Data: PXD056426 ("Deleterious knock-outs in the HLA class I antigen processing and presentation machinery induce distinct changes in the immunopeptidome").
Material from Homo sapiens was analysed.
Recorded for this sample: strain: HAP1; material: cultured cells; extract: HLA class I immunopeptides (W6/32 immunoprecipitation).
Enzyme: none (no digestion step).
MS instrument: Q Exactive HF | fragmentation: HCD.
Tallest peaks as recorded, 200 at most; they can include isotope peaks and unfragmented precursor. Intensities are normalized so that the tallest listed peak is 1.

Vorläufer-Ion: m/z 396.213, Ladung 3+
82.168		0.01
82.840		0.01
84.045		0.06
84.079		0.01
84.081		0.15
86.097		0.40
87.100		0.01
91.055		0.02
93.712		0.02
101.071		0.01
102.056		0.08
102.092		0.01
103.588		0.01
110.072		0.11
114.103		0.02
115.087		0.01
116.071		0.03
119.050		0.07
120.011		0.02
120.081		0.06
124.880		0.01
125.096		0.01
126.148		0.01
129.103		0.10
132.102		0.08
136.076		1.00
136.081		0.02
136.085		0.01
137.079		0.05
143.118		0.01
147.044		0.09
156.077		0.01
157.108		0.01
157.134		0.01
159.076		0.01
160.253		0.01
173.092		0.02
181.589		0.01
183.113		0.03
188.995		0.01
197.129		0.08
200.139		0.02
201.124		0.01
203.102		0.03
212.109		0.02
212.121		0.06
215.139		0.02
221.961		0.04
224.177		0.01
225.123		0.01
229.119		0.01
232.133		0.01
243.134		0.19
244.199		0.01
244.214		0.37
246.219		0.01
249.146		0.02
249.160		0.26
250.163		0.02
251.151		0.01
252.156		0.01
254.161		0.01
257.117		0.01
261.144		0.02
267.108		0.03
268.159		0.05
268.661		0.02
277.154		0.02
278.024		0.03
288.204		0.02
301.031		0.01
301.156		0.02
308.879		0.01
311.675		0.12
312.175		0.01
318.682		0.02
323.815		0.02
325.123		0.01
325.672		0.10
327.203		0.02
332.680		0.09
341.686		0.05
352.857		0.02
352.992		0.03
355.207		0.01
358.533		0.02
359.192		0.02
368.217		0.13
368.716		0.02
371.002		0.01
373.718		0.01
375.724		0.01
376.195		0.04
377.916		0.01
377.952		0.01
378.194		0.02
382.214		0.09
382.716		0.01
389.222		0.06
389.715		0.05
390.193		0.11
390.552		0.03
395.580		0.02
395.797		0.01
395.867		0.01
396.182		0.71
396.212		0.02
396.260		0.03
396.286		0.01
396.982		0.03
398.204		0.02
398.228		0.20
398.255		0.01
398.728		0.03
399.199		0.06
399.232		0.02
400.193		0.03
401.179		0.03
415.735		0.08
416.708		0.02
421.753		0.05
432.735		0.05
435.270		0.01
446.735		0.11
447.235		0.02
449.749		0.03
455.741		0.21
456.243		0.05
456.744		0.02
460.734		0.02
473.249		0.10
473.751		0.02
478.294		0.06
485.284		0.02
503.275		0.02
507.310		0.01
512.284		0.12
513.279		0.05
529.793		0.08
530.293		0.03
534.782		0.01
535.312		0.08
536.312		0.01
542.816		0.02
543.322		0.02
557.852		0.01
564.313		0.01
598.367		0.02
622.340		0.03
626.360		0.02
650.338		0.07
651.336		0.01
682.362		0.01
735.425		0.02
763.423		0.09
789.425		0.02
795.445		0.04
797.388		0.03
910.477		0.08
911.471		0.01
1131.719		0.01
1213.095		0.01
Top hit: YIDQRIHEL (99%)
Modified residues: none
Share of listed intensity explained: 44%
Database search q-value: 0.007
From protein: ATPase PAAT (PAAT, Q9H8K7)
Organism: Homo sapiens
Stretches of unproven order: Q4-I6
Annotated peaks:
84.045,imm E-H2O
86.097,imm L/I
87.100,imm L/I M+1
101.071,imm Q
102.056,imm E
110.072,imm H
132.102,y1
136.076,imm Y
137.079,imm Y M+1
201.124,int(ID-CO)
229.119,int(ID)
243.134,y2-H2O
249.160,a2
250.163,a2 M+1
251.151,int(IH)
261.144,y2
267.108,int(HE)
277.154,b2
389.222,y6-H2O++
389.715,y6-NH3++
396.212,prec+++
398.204,y3
398.228,y6++
398.255,int(QRI)
398.728,y6++ M+1
399.232,y6++ M+2
400.193,int(DQR)
446.735,y7-H2O++
447.235,y7-H2O++ M+1
455.741,y7++
456.243,y7++ M+1
456.744,y7++ M+2
503.275,y8-H2O++
512.284,y8++
513.279,int(IDQR)
535.312,int(QRIH)
536.312,int(QRIH) M+1
789.425,b6
795.445,y6
910.477,y7